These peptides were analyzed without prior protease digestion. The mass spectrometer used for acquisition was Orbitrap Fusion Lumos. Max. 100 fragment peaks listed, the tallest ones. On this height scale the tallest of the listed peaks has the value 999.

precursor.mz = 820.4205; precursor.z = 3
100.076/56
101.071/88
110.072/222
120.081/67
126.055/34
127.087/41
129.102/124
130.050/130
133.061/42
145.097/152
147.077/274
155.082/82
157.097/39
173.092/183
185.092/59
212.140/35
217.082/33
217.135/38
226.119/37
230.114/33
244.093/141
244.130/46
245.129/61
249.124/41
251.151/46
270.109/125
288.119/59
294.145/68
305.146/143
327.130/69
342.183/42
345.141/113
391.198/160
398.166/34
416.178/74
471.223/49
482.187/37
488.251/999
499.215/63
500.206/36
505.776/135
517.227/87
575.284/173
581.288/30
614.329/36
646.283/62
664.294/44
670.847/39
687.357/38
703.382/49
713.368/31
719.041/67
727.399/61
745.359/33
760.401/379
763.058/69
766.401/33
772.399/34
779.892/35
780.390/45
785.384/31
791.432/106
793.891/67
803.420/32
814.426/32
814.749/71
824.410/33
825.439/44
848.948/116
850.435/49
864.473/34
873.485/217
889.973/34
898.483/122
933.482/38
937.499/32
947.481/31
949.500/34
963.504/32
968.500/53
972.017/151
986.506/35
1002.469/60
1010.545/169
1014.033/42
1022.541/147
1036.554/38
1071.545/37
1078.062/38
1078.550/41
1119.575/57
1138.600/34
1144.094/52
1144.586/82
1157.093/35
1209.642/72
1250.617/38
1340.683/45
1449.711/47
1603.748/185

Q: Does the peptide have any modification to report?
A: No modifications to list.

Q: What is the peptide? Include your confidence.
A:
1. ATDQTFVDKLMAQHLGKSPPFQ, 0.99

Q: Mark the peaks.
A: 101.071 is imm Q, 110.072 is imm H, 120.081 is imm F, 130.050 is y1-NH3, 145.097 is a2, 147.077 is y1, 155.082 is b2-H2O, 157.097 is int. SP-CO, 173.092 is b2, 185.092 is int. SP, 217.082 is int. TD, 217.135 is int. PF-CO, 230.114 is int. QT, 244.093 is int. DQ, 244.130 is int. DK, 245.129 is int. PF, 249.124 is int. TF, 251.151 is int. HL, 270.109 is b3-H2O, 288.119 is b3, 294.145 is y2, 327.130 is int. TDQ-H2O, 342.183 is int. PPF, 345.141 is int. TDQ, 391.198 is y3, 398.166 is b4-H2O, 416.178 is b4, 471.223 is y4-NH3, 488.251 is y4, 499.215 is b5-H2O, 505.776 is y9^2, 517.227 is b5, 575.284 is y5, 646.283 is b6-H2O, 664.294 is b6, 670.847 is y12^2, 703.382 is y6, 745.359 is b7-H2O, 760.401 is y7, 763.058 is y20^3, 791.432 is y14^2, 793.891 is b14^2, 814.749 is precursor-NH3^3, 848.948 is y15^2, 850.435 is b15^2, 873.485 is y8, 889.973 is y16-NH3^2, 898.483 is y16^2, 963.504 is y17-NH3^2, 972.017 is y17^2, 986.506 is b18^2, 1010.545 is y9, 1014.033 is y18-NH3^2, 1022.541 is y18^2, 1078.062 is y19-NH3^2, 1119.575 is b10, 1138.600 is y10, 1144.094 is y20^2, 1144.586 is y20^2 M+1, 1157.093 is b21^2, 1209.642 is y11, 1250.617 is b11, 1340.683 is y12, 1449.711 is b13